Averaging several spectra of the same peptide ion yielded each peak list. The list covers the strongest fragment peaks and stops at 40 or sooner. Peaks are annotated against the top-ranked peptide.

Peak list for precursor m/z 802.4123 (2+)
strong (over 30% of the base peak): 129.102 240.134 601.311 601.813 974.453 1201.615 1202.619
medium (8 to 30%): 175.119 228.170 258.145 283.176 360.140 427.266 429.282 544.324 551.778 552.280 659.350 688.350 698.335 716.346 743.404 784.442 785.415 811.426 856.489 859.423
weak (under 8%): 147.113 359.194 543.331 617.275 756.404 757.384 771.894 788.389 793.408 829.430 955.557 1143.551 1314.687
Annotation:
129.102  y1-H2O
147.113  y1
240.134  b2-H2O
258.145  b2
359.194  b3
429.282  y4
543.331  y5
743.404  y7
793.408  p-H2O^2
856.489  y8
955.557  y9
Best candidate: EKTE(+31.99)EVIAENPGKK (confident)
Modified residues: dioxidation on E4
Protein: 6-phosphogluconate dehydrogenase, decarboxylating (gnd, P00350)

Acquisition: The sample comes from Escherichia coli. Precursors were fragmented using HCD.